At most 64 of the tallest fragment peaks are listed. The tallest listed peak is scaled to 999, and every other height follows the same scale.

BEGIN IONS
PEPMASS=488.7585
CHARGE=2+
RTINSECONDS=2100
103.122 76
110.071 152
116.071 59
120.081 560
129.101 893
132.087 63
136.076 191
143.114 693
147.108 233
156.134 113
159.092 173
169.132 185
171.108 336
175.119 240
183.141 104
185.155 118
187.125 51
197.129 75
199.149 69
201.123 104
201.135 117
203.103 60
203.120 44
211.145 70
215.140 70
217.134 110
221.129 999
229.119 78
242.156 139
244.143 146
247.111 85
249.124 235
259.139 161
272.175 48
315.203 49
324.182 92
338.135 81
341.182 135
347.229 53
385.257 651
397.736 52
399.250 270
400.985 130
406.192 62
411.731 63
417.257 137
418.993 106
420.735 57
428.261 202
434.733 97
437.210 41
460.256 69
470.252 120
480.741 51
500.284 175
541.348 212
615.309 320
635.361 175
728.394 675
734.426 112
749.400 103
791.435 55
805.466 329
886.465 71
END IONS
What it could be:
#1 TFIDDPLR, about even, 50%
#2 TFLDDPLR, about even, 50%
The I/L forms fit the peaks equally well.
Matched peaks, taking the likeliest candidate: imm(F) at 120.081, y1 at 175.119, a2 at 221.129, b2 at 249.124, y3 at 385.257, y4 at 500.284, y5 at 615.309, y6 at 728.394

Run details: For digestion, trypsin was used.